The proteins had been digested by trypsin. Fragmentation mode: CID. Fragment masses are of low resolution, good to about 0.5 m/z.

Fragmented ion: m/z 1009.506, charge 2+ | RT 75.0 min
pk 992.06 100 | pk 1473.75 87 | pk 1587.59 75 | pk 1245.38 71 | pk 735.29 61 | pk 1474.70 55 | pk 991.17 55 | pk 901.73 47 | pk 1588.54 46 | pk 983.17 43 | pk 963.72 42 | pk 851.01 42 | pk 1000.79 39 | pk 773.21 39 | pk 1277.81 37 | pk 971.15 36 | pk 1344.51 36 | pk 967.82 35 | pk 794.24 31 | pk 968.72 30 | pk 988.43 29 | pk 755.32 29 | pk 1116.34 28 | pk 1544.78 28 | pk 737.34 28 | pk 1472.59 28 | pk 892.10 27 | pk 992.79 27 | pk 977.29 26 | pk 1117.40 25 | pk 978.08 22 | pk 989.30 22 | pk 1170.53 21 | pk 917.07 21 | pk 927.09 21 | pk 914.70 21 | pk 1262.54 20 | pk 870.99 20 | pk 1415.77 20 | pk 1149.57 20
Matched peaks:
1473.75,y14
735.29,y7
1474.70,y14 iso1
1000.79,parent-H2O++
773.21,y15++
1544.78,y15
737.34,y14++
1170.53,b11
1262.54,y12
1149.57,y11
Putative peptide: MNDIAPNLTSLIGEM(+15.99)VGAR [very likely, 90%]
Molecular formula: C84H144N24O29S2
Calculated mass: 2016.9972 Da
Share of listed intensity explained: 27%
Bonds covered: 6 of 18
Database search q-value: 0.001
Order not shown by the fragments: M1-I4, P6-N7, T9-L11, G13-R19